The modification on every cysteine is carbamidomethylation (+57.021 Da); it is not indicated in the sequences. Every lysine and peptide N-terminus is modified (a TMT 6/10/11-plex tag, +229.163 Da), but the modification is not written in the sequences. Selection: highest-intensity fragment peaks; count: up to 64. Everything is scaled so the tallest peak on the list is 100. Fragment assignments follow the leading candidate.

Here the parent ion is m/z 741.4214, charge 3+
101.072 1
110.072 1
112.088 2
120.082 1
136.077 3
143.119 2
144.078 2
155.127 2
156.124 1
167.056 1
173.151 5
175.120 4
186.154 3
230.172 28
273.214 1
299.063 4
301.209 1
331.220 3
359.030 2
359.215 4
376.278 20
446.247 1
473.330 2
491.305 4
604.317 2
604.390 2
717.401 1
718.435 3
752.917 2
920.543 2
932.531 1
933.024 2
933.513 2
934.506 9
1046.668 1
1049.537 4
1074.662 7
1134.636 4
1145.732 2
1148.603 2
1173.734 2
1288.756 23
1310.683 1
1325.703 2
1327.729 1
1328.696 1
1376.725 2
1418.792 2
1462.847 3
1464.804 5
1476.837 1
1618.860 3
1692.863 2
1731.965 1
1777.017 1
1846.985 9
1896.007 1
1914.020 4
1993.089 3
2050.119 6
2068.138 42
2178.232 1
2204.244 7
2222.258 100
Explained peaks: whole tag 230.172 | a1 331.220 | b1 359.215 | y1 376.278 | b2 446.247 | y2 491.305 | b4 604.317 | y3 604.390 | b5 717.401 | y4 718.435 | b10 2+ 752.917 | y13 2+ 932.531 | y6 934.506 | a6 1046.668 | y7 1049.537 | b6 1074.662 | a7 1145.732 | y8 1148.603 | b7 1173.734 | b8 1288.756 | b11 1618.860 | b12 1731.965 | y12 1777.017 | b13 1846.985 | p 2222.258
Proposed sequence: ESGTIKVDSENLDK (99%)
Modifications: only the fixed ones | Chemical formula: C87[13C]12H167N20[15N]3O33 | Calculated mass: 2221.2410 Da | Mass error: +0.6 ppm | Explained intensity: 64% | Bond coverage: 11 of 13 | Source protein: Lon protease (lon, Q0KBK2) | Residues: 567-580 | Residues the ladder does not order: G3-T4, S9-E10

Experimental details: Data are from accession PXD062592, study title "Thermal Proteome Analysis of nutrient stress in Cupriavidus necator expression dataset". Sample organism: Cupriavidus necator H16. Sample conditions: strain: H16; material: cells. Proteins were digested with trypsin. MS/MS acquired on Q Exactive. Fragments with a clear isotope pattern were recalculated as singly charged ions.